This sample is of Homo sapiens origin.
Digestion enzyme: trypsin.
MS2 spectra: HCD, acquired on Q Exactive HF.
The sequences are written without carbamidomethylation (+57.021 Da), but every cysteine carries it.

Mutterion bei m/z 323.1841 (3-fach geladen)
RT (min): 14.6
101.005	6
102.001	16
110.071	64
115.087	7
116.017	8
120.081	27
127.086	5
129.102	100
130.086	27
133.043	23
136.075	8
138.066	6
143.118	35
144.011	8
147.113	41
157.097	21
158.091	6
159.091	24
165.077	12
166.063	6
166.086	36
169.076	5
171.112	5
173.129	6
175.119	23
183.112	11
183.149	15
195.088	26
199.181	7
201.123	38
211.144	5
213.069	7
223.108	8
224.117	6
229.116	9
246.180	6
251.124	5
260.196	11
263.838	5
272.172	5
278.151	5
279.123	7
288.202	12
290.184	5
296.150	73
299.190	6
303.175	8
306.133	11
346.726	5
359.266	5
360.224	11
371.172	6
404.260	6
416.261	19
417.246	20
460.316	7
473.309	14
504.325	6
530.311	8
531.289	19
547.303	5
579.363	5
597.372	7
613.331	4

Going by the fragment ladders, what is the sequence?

The precursor is at m/z 323.1841, its charge is 3+, and its neutral mass is 966.530 Da.

From a start of water plus a proton (19.018), the y ions read from the C-terminal end:
y1 147.113: +128.095 = K
y2 260.196: +113.083 = L/I
y3 359.266: +99.070 = V
y4 460.316: +101.050 = T
y5 597.372: +137.056 = H
MH+ minus the last y ion: 370.17 = residues left unassigned

These steps get as far as [gap 370.17]HTVLK, leaving the gaps open. Each L may be isoleucine.

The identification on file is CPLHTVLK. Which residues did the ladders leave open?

C(+57.02)PL weighs 370.167, for the gap of 370.17.
Total: 966.532 Da calculated, 966.530 Da from the precursor.

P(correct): 99%
Marked peaks: 129.102 -> y1-H2O, 110.071 -> immonium H, 147.113 -> y1, 130.086 -> y1-NH3, 133.043 -> a1, 260.196 -> y2, 597.372 -> y5, 460.316 -> y4, 299.190 -> y5++, 404.260 -> y7++, 371.172 -> b3, 346.726 -> y6-H2O++, 290.184 -> y5-H2O++, 579.363 -> y5-H2O, 359.266 -> y3